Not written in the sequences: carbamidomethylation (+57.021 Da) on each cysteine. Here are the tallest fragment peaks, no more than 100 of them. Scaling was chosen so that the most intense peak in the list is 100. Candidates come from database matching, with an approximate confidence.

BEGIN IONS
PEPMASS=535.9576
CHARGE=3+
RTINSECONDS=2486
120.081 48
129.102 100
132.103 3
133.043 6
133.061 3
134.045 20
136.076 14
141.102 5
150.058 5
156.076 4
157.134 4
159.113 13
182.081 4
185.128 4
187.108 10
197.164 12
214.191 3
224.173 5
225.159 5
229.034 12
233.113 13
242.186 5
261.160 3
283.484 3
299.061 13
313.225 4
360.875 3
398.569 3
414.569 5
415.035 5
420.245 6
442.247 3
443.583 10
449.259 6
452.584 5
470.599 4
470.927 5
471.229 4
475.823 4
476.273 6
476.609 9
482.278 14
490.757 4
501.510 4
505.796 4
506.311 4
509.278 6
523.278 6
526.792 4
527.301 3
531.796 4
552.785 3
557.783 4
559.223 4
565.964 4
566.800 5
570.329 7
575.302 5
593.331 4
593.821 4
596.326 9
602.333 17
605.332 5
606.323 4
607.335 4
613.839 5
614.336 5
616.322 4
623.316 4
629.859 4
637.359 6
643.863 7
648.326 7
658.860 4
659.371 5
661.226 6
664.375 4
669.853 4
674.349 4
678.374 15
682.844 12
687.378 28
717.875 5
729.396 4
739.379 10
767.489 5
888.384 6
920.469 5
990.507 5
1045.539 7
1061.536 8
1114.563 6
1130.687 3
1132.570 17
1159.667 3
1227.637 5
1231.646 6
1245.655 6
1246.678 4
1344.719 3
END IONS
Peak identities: 134.045 (y1) | 233.113 (y2) | 682.844 (y13++) | 739.379 (y14++) | 242.186 (b2) | 313.225 (b3) | 767.489 (b8) | 570.329 (b11++) | 643.863 (b12++) | 687.378 (b13++) | 224.173 (b2-H2O) | 225.159 (b2-NH3) | 678.374 (b13-H2O++) | 214.191 (a2) | 120.081 (imm(F))
Peptide: KLAAAGRVKDEFSVD (firm, 99%)
Modifications: none
Molecular formula: C70H116N20O23
Monoisotopic mass: 1604.8522 Da
Matched intensity: 24%
Bond coverage: 8 of 14
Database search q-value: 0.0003
Source protein: Microtubule-associated protein 2 (MAP2, P11137)
Residues: 918-932
Taxon: Homo sapiens
Precursor neutral mass: 1604.851 Da

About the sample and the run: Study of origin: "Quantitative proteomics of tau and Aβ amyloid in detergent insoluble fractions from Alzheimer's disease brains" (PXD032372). Derived from Homo sapiens. Recorded for this sample: material: frontal cortex; clinical group: Alzheimer's disease. Digest: Lys-N. The instrument was Orbitrap Eclipse, and the fragmentation method was HCD.